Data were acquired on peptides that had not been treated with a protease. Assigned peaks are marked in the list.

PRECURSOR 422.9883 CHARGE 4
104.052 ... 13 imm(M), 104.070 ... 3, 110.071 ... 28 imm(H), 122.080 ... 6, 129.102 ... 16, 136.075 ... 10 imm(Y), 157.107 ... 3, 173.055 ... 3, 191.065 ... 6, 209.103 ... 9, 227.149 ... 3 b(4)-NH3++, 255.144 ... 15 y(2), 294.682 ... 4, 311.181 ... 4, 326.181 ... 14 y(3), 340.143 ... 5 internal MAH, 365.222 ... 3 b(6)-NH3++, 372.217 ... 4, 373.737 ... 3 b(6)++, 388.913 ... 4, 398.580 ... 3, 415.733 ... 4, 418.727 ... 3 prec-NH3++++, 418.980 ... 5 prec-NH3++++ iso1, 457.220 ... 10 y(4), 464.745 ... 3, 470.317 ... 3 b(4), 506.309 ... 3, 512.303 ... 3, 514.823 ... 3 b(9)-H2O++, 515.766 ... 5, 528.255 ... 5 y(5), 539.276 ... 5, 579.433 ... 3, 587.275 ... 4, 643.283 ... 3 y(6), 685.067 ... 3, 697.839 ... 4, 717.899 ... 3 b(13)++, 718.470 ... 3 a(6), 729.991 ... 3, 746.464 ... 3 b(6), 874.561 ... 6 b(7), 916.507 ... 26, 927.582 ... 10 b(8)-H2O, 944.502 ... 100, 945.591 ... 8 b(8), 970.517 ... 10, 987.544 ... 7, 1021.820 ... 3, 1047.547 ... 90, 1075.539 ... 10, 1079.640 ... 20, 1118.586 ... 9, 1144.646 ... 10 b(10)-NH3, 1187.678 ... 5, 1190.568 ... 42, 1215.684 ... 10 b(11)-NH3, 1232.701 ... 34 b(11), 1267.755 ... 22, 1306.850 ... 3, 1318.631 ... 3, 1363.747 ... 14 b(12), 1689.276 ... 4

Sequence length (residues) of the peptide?
15 residues.

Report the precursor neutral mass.
Computed: 1687.924 Da. Method: (m/z − 1.00728) × 4.

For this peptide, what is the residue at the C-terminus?
Residue: valine (V).

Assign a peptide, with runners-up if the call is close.
KRGKYIKATDAMAHV [0.99]